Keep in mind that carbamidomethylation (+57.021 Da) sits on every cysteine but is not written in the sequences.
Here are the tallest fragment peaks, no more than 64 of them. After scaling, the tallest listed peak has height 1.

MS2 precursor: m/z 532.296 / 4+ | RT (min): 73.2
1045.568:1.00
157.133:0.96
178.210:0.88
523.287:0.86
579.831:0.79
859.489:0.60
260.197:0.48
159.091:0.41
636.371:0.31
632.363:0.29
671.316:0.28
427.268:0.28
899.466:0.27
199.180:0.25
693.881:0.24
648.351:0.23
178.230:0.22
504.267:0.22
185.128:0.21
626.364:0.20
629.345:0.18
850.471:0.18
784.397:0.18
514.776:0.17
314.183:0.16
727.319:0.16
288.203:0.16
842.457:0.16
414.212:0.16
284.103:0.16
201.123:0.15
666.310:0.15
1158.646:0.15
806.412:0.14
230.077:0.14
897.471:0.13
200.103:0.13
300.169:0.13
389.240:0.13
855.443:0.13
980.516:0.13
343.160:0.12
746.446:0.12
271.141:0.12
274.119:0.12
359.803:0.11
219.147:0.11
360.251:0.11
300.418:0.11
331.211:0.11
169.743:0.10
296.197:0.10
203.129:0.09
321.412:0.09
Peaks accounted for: {"1045.568": "y8", "157.133": "a2", "523.287": "y8++", "579.831": "y9++", "859.489": "y7", "260.197": "y2", "159.091": "immonium W", "636.371": "y10++", "632.363": "y5", "427.268": "b3", "693.881": "y11++", "504.267": "y4", "185.128": "b2", "626.364": "b5", "514.776": "y8-NH3++", "314.183": "int. K(gg)A", "842.457": "y7-NH3", "414.212": "int. IWN", "1158.646": "y9", "806.412": "y13-NH3++", "230.077": "int. ND", "200.103": "int. AQ", "300.169": "int. IW", "389.240": "y3", "855.443": "b7", "343.160": "int. NDL"}
Proposed peptides:
  ALK(gg)AQNDLIWNIKDELK | 99%
Chemical formula: C95H156N26O29; Monoisotopic mass: 2125.1532 Da; Share of listed intensity explained: 63%; Cleavages seen: 12 of 16; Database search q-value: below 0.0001; From protein: Poly [ADP-ribose] polymerase 1 (PARP1, P09874); Position in protein: 237-253

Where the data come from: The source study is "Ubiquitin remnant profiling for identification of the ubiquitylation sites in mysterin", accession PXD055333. The sample originates from Homo sapiens. The sample: strain: HEK293T; material: cells; genotype: mysterin ATPase mutant (K2426A/K2775A) overexpression; extract: K-ε-GG ubiquitin remnant peptide enrichment. Digestion: trypsin. Instrument = Orbitrap Fusion Lumos; fragmentation = HCD.